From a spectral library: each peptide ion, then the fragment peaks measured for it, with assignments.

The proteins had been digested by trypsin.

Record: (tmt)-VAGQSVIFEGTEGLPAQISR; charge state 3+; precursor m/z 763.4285
110.071	22	?
111.044	15	?
120.081	59	imm F
133.086	47	?
136.075	11	?
175.119	20	y1
178.053	10	?
230.170	49	whole tag
233.164	9	IF-CO internal
248.180	24	?
249.122	14	FE-CO internal
261.159	10	IF internal
262.150	16	y2
270.108	10	?
277.118	18	FE internal
297.155	33	PAQ internal
301.243	9	a1
327.691	21	?
329.238	21	b1
376.275	30	?
377.225	27	?
386.231	10	?
400.275	12	b2
442.772	10	?
487.270	12	?
585.354	23	b4
634.340	14	?
644.388	9	?
654.376	38	b5-H2O
671.381	92	y6
735.387	12	?
743.456	15	a6
753.442	14	b6-H2O
771.454	100	b6
784.460	9	y7
800.413	11	y15-NH3 2+
841.486	53	y8
884.536	58	b7
970.526	15	y9
1128.592	16	y11
P(correct): 90%

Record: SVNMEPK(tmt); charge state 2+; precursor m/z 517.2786
110.072	2	?
114.092	3	?
136.076	2	?
153.066	3	?
157.097	4	?
158.092	2	?
159.113	40	a2
170.092	11	?
175.119	6	?
187.108	18	b2
214.119	3	VN internal
218.096	9	NM-CO internal
225.123	2	?
229.064	7	?
230.170	21	whole tag
237.168	3	?
242.114	2	?
243.134	3	?
245.124	4	?
246.091	10	NM internal
248.181	2	?
261.091	2	ME internal
301.150	20	b3
316.096	3	?
316.204	1	?
319.209	2	?
341.080	2	?
344.192	2	?
356.193	2	?
358.106	3	?
375.133	5	NME internal
376.276	22	y1
416.297	4	?
473.328	100	y2
474.301	7	?
500.283	4	?
584.360	11	y3-H2O
602.371	6	y3
733.411	4	y4
847.453	2	y5
P(correct): 90%

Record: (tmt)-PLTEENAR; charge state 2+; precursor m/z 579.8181
110.071	17	?
112.087	15	imm R-NH3
115.087	9	?
116.070	10	?
136.075	29	?
158.092	21	y1-NH3
166.061	11	?
175.119	46	y1
175.156	9	?
178.053	21	?
188.159	17	?
210.025	12	?
214.398	13	?
230.170	100	whole tag
248.180	71	?
255.014	10	?
272.171	15	?
299.144	13	?
334.663	10	?
343.175	20	y3-NH3
360.198	18	y3
376.275	54	?
384.695	16	?
398.692	19	?
440.305	18	b2
465.763	14	?
489.240	18	y4
489.359	17	?
541.353	16	b3
670.397	21	b4
675.423	11	?
719.326	9	y6
762.454	11	?
799.438	24	b5
913.482	16	b6
929.465	22	?
984.483	17	?
1000.502	16	?
1001.505	37	?
1002.505	40	?
P(correct): 99%

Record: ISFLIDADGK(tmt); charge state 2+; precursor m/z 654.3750
110.071	15	?
120.081	100	imm F
136.076	5	?
156.077	5	?
173.128	5	a2
175.119	6	?
178.053	4	?
183.113	9	b2-H2O
188.160	4	?
199.180	11	LI-CO internal
201.123	12	b2
207.113	5	SF-CO internal
214.480	5	?
227.175	6	LI internal
229.118	5	ID internal
230.170	48	whole tag
233.164	17	FL-CO internal
235.107	17	SF internal
248.181	16	?
261.159	11	FL internal
285.161	4	?
303.170	4	?
329.239	7	?
330.181	56	b3-H2O
342.201	3	LID internal
348.192	33	b3
376.275	30	y1
428.307	8	?
433.298	78	y2
461.276	5	b4
489.360	7	?
541.391	8	?
548.323	26	y3
619.360	33	y4
642.437	6	?
707.434	6	?
713.477	3	?
734.387	54	y5
847.470	26	y6
960.556	4	y7
P(correct): 99%